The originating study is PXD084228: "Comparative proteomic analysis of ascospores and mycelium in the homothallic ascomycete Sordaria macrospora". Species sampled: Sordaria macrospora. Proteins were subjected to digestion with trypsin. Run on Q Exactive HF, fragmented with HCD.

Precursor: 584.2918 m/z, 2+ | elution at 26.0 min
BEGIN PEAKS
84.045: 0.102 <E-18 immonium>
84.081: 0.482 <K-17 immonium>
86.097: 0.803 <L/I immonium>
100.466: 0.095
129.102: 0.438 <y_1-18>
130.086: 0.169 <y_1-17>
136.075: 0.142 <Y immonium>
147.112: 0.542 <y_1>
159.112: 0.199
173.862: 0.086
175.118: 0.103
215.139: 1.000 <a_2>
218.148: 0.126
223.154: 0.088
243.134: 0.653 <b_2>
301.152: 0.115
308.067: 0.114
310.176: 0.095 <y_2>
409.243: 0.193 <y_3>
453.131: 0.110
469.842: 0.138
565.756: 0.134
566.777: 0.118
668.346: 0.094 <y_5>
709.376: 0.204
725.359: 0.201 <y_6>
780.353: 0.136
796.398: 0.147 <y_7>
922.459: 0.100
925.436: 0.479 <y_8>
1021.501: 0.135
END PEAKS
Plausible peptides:
1) LEEAGC(+57.02)VVYK 99%
Modified residues: carbamidomethylation on C6; Calculated monoisotopic mass: 1166.5642 Da; Precursor mass error: +4.2 ppm; Matched intensity: 73%; Bonds covered: 7 of 9; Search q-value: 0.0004; Measured neutral mass: 1166.569 Da